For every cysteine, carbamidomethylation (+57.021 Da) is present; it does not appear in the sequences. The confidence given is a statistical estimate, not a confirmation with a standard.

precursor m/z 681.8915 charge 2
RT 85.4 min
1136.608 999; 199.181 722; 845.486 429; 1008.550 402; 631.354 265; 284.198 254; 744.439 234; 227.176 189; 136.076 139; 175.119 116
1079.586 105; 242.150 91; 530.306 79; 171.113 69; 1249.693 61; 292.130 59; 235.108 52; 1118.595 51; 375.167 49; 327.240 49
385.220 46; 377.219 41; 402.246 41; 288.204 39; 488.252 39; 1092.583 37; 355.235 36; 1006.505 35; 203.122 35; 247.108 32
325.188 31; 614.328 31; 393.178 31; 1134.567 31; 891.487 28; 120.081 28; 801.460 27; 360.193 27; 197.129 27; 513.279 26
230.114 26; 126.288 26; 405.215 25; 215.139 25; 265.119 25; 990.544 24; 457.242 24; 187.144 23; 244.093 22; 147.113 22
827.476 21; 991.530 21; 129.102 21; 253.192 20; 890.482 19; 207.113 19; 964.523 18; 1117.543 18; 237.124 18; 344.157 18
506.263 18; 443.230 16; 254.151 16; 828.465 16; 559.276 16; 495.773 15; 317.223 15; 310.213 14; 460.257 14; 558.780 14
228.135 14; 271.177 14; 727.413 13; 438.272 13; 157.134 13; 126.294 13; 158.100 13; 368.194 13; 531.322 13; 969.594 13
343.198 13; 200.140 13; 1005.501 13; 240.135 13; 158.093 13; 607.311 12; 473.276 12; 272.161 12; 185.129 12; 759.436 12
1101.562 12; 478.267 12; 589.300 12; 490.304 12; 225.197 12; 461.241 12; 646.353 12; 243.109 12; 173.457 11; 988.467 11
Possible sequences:
- IIGAYTLTQNLR (0.99)
PTMs: none | Formula: C61H103N17O18 | Theoretical neutral mass: 1361.7667 Da | Error: +1.3 ppm | Matched intensity: 84% | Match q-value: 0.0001 | Protein match: PH domain-containing protein (HMPREF0397_0053, D5RA18) | Location: 209-220 | Taxon: Fusobacterium nucleatum | Neutral mass: 1361.768 Da
Assignments:
175.119  y1
288.204  y2
402.246  y3
530.306  y4
631.354  y5
744.439  y6
845.486  y7
1008.550  y8
1079.586  y9
1136.608  y10
1249.693  y11
227.176  b2
284.198  b3
355.235  b4
158.093  y1-NH3
271.177  y2-NH3
385.220  y3-NH3
513.279  y4-NH3
614.328  y5-NH3
727.413  y6-NH3
827.476  y7-H2O
828.465  y7-NH3
990.544  y8-H2O
991.530  y8-NH3
495.773  y8-H2O 2+
1118.595  y10-H2O
199.181  a2
327.240  a4
171.113  internal IG
187.144  internal TL-CO
197.129  internal TL-H2O
200.140  internal NL-CO
207.113  internal AY-CO
215.139  internal TL
228.135  internal NL
230.114  internal TQ
235.108  internal AY
237.124  internal YT-CO
242.150  internal IGA
243.109  internal QN
247.108  internal YT-H2O
265.119  internal YT
292.130  internal GAY
325.188  internal LTQ-H2O
343.198  internal LTQ
344.157  internal TQN
393.178  internal GAYT
405.215  internal IGAY
457.242  internal LTQN
136.076  immonium Y
Likely also present: LIQDMIDRLDK [z=2] - y1 147.113, y5 646.353, y6 759.436, y7 890.482, y8 1005.501

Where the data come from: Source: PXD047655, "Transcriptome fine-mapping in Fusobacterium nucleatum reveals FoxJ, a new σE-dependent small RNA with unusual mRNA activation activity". The sample was obtained from Fusobacterium nucleatum subsp. nucleatum ATCC 23726. Recorded for this sample: strain: ATCC 23726; material: cells; genome: NZ_CP028109.1. The peptides result from digestion with trypsin. Tandem mass spectra were obtained on Orbitrap Fusion by means of HCD fragmentation.